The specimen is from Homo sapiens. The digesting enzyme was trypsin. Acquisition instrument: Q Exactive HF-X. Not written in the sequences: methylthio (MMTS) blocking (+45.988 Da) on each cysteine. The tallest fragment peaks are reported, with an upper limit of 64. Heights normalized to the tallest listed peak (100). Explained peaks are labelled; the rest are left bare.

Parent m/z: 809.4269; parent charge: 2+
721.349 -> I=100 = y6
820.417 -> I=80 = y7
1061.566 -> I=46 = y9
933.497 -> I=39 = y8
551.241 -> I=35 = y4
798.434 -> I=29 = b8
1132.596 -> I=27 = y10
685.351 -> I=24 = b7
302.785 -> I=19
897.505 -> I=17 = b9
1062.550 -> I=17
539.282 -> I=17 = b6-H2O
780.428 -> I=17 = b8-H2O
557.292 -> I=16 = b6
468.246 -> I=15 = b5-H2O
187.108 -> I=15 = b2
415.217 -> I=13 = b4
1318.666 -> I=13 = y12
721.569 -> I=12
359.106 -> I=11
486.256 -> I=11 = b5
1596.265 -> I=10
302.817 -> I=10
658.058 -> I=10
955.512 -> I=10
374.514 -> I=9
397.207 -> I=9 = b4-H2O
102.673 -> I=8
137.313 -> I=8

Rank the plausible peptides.
SVLDAAQIVGLNCLR
Est. probability: 0.99
Other possibilities: none

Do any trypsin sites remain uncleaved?
No missed sites.

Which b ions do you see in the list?
b2, b4, b5, b6, b7, b8 and b9.

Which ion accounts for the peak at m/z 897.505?
That peak, m/z 897.505, is b9: the first 9 residues (SVLDAAQIV), charge 1+.